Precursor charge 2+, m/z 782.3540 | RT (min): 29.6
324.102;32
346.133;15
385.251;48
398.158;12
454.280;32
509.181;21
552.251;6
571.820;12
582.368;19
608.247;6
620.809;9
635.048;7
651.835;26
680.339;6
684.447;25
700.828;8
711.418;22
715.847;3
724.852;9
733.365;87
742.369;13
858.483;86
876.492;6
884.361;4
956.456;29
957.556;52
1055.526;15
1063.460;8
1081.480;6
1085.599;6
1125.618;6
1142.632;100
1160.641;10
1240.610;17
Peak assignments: y3 = 385.251, y4 = 552.251, y5 = 680.339, y7 = 956.456, y8 = 1055.526, y10 = 1240.610, y10 2+ = 620.809, y11 2+ = 700.828, b2 = 324.102, b4 = 509.181, b5 = 608.247, b7 = 884.361, y4-H3PO4 = 454.280, y5-H3PO4 = 582.368, y6-H3PO4 = 711.418, y7-H3PO4 = 858.483, y8-H3PO4 = 957.556, y9-H3PO4 = 1085.599, y10-H3PO4 = 1142.632, y10-H3PO4 2+ = 571.820, y11-H3PO4 2+ = 651.835, b9-H3PO4 = 1081.480, p-H3PO4 2+ = 733.365
Proposed peptide: YC[Carbamidomethyl]GQVFEKS[Phospho]PLR [high]
Chemical formula: C66H103N18O22PS | Theoretical neutral mass: 1562.6953 Da | Error: -1.2 ppm | Share of listed intensity explained: 85% | Bonds covered: 7 of 11 | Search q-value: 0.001 | From protein: Large ribosomal subunit protein eL20 (RPL18A, Q02543) | Residues: 63-74 | Protein's organism: Homo sapiens | Order taken from the database: G3-Q4, F6-E7, P10-R12

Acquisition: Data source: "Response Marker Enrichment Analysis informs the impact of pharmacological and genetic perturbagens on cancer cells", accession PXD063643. The sample was obtained from Homo sapiens. Sample details: strain: MV4-11; material: acute myeloid leukaemia cell line cells; health: acute myeloid leukaemia; extract: phosphopeptide enrichment (TiO2). Proteins were cut into peptides with trypsin. Source instrument: Q Exactive.